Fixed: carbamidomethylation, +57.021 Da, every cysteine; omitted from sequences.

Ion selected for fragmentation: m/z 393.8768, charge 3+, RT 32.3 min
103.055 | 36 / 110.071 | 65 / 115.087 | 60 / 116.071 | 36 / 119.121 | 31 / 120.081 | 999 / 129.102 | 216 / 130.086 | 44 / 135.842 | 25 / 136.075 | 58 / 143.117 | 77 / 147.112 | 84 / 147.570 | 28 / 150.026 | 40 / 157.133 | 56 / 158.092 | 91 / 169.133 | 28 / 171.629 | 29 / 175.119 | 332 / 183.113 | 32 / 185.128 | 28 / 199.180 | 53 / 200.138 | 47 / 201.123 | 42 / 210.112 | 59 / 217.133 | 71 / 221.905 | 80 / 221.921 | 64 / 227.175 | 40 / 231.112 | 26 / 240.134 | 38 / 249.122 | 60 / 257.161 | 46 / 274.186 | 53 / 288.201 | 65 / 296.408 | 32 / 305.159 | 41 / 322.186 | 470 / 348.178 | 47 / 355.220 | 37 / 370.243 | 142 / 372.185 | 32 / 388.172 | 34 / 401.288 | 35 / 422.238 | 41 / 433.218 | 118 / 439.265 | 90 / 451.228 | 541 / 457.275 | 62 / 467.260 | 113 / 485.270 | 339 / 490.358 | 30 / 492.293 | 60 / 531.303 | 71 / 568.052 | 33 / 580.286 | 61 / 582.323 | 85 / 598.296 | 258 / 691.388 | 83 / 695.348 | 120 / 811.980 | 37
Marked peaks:
y1	175.119
y2	322.186
y3	451.228
y4	598.296
y5	695.348
y5(2+)	348.178
b4	370.243
b5	485.270
b6	582.323
y1-NH3	158.092
y2-NH3	305.159
y3-H2O	433.218
y4-H2O	580.286
b5-H2O	467.260
a5	457.275
imm. F	120.081
Likeliest peptide: KLGADPFEFR
Estimated probability: 0.99
Modifications: none; Monoisotopic mass: 1178.6084 Da; Precursor error: +0.1 ppm; Intensity explained: 62%; Bond coverage: 6 of 9; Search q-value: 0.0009; Measured neutral mass: 1178.609 Da

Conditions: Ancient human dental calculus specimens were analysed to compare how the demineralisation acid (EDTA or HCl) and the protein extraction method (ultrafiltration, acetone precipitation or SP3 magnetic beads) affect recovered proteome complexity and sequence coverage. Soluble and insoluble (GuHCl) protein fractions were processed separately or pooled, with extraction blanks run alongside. The protease used was trypsin.